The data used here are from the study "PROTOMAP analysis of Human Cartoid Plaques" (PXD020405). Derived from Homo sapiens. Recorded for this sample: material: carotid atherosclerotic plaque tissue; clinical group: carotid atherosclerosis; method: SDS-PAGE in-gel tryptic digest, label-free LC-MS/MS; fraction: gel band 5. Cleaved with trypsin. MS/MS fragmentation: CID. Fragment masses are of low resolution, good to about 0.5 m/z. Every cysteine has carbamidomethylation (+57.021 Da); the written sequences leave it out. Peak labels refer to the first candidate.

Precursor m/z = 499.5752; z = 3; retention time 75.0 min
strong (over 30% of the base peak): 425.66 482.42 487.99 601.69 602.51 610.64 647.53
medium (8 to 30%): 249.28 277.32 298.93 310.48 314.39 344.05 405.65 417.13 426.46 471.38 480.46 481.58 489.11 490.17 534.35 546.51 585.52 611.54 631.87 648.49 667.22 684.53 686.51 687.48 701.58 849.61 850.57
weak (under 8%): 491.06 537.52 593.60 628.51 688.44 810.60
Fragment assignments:
mz,ion
425.66,b7++ or y7++
480.46,b8-H2O++
482.42,y8++
534.35,b4
647.53,b5
849.61,b7
850.57,y7
Candidate: QEM(ox)ELAMKMLEK
Chance of being right: 98%
Elemental formula: C62H109N15O21S3; Theoretical neutral mass: 1495.7085 Da; Intensity explained: 26%; Bond coverage: 3 of 11; Protein match: Protein RUFY3 (RUFY3, Q7L099); Location: 371-382